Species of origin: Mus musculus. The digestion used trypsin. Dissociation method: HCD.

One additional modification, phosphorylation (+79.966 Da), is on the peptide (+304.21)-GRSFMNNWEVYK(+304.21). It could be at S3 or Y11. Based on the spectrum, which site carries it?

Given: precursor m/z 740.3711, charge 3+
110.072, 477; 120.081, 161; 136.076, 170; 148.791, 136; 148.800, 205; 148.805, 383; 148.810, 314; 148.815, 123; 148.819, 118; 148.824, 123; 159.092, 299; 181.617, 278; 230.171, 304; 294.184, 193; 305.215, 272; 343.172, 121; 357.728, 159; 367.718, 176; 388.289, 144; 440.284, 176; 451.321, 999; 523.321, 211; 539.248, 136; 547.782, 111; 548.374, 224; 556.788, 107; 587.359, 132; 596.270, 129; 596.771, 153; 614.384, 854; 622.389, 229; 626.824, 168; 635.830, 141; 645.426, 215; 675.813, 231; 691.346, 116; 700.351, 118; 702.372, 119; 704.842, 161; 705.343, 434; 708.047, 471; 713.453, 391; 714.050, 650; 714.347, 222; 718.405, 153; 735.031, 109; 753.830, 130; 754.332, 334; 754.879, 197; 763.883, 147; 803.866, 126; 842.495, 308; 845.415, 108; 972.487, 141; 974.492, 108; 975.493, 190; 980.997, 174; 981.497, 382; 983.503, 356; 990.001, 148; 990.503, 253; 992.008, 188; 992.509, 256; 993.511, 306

Modification site S3, peptide (+304.21)-GRS(+79.97)FMNNWEVYK(+304.21). S3 accounts for y(2) at 614.384, y(3) at 713.453 and y(4) at 842.495, which Y11 cannot do.

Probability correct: 0.99
Ion assignments: 120.081 is immonium F, 136.076 is immonium Y, 159.092 is immonium W, 294.184 is b(3)-H3PO4^2+, 305.215 is cleaved tag, 343.172 is b(3)^2+, 367.718 is b(4)-H3PO4^2+, 451.321 is y(1), 539.248 is b(6)^2+, 587.359 is b(3)-H3PO4, 596.270 is b(7)^2+, 596.771 is b(7)^2+ M+1, 614.384 is y(2), 704.842 is b(9)-H3PO4^2+, 713.453 is y(3), 753.830 is b(9)^2+, 842.495 is y(4)